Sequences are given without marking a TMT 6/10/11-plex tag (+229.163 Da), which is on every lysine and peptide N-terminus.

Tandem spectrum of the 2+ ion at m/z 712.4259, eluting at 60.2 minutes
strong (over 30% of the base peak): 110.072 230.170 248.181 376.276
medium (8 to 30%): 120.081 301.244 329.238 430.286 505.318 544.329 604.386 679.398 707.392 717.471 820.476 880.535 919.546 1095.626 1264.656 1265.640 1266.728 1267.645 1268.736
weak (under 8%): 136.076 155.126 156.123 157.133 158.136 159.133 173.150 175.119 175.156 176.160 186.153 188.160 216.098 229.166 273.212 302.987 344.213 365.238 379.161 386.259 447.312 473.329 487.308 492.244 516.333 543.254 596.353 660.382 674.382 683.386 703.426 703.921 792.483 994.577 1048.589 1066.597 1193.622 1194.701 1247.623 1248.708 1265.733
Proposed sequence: VTNYIVEK
Confidence: 99%
Modifications: only the fixed ones
Bond coverage: 7 of 7
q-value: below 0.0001
Observed mass: 1422.837 Da
Peak assignments: {"y1": 376.276, "y2": 505.318, "y3": 604.386, "y4": 717.471, "y5": 880.535, "y6": 994.577, "y7": 1095.626, "b1": 329.238, "b2": 430.286, "b3": 544.329, "b4": 707.392, "b5": 820.476, "b6": 919.546, "b7": 1048.589, "y2-H2O": 487.308, "a1": 301.244, "a3": 516.333, "a4": 679.398, "a5": 792.483, "precursor-H2O^2": 703.426, "precursor-NH3^2": 703.921, "internal TNY": 379.161, "internal TNYI": 492.244, "Y immonium": 136.076, "whole tag": 230.170}

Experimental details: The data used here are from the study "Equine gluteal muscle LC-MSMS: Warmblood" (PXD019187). The sample was sourced from Equus caballus. The study asks which molecular changes drive myofibrillar myopathy (MFM) in Warmblood horses. Gluteus medius biopsies from 5 MFM and 4 control Warmblood horses were profiled by TMT10 quantitative proteomics alongside a separate mRNA-seq dataset. Sample conditions: strain: Warmblood; material: gluteus medius muscle; mixed groups: myofibrillar myopathy and control horses in one TMT10 set; extract: RIPA buffer protein extract, tryptic peptides. The proteins underwent trypsin digestion. Source instrument: Q Exactive HF.